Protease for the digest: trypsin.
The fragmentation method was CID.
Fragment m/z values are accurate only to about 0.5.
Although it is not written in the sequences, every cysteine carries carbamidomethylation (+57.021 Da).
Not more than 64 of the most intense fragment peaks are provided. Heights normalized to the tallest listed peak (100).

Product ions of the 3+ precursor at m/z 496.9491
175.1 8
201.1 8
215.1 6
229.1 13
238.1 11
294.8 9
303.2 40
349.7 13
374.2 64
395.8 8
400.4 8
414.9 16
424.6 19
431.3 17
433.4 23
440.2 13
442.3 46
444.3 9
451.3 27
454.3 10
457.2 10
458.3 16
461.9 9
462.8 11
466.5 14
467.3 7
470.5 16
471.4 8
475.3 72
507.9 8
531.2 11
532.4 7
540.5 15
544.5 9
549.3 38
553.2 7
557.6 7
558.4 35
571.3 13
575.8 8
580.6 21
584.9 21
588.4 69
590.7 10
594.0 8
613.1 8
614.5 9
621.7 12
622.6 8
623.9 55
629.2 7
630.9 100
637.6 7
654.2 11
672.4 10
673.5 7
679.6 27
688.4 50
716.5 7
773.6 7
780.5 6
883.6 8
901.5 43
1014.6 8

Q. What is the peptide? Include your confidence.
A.
1) IDTKITTQITAGAR (0.99)

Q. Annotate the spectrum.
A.
ion	m/z
y1	175.1
y3	303.2
y4	374.2
y5	475.3
y5(2+)	238.1
y6	588.4
y6(2+)	294.8
y7	716.5
y11(2+)	580.6
y12(2+)	630.9
y13(2+)	688.4
b4	458.3
b6	672.4
b7	773.6
b8	901.5
b9	1014.6
b10(2+)	558.4
b11(2+)	594.0
y5-H2O	457.2
y7-H2O(2+)	349.7
y8-H2O(2+)	400.4
b8-H2O(2+)	442.3
b10-H2O(2+)	549.3
b11-H2O(2+)	584.9
a2	201.1

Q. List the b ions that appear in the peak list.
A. b4, b6, b7, b8, b9, b10 and b11.